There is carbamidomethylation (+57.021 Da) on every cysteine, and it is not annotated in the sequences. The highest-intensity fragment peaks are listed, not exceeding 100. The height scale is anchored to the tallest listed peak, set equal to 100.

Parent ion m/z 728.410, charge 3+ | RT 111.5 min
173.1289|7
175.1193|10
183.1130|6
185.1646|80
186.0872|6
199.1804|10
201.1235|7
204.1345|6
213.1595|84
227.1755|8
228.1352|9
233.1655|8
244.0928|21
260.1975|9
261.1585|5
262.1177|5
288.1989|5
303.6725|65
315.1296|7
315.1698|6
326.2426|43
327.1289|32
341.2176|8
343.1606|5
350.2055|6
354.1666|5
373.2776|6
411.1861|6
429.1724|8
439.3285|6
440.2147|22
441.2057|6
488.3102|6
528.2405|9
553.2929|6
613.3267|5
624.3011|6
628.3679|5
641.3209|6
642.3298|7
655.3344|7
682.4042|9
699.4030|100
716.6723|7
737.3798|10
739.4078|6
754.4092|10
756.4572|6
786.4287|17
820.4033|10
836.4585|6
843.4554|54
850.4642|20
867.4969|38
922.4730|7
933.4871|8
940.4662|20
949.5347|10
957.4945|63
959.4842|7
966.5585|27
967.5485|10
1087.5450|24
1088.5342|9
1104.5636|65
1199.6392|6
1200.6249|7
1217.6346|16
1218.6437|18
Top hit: VILINEGQVLFNGSPNDLLK (99%)
Formula: C99H163N25O30
Explained intensity: 77%
Cleavages seen: 14 of 19
Protein match: Putative ABC transporter ATP-binding protein SMU_1934c (sdcBA, Q93D97)
Position in protein: 216-235
Measured neutral mass: 2182.208 Da
Residues whose order the peaks leave open: V1-I2, N5-E6, G7-Q8, P15-N16, L19-K20
Peak annotations: 260.1975 [y2]; 373.2776 [y3]; 488.3102 [y4]; 699.4030 [y6]; 350.2055 [y6(2+)]; 786.4287 [y7]; 843.4554 [y8]; 957.4945 [y9]; 1104.5636 [y10]; 1217.6346 [y11]; 213.1595 [b2]; 326.2426 [b3]; 439.3285 [b4]; 682.4042 [b6]; 867.4969 [b8]; 966.5585 [b9]; 940.4662 [y9-17]; 1087.5450 [y10-17]; 1199.6392 [y11-18]; 1200.6249 [y11-17]; 850.4642 [b8-17]; 949.5347 [b9-17]; 185.1646 [a2]; 186.0872 [int. GQ]; 199.1804 [int. IL-28]; 227.1755 [int. IL]; 228.1352 [int. IN]; 233.1655 [int. LF-28]; 244.0928 [int. NE]; 261.1585 [int. LF]; 262.1177 [int. FN]; 315.1296 [int. EGQ]; 327.1289 [int. PND]; 341.2176 [int. LIN]; 343.1606 [int. NDL]; 429.1724 [int. NEGQ]; 440.2147 [int. PNDL]; 553.2929 [int. PNDLL]; 1218.6437 [y11+i]

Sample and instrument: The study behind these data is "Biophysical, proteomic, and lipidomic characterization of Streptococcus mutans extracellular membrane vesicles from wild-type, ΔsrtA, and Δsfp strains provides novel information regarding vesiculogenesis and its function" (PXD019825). Taxon: Streptococcus mutans serotype C. Protein digestion was performed with trypsin. Measurements were performed with Q Exactive HF as the instrument.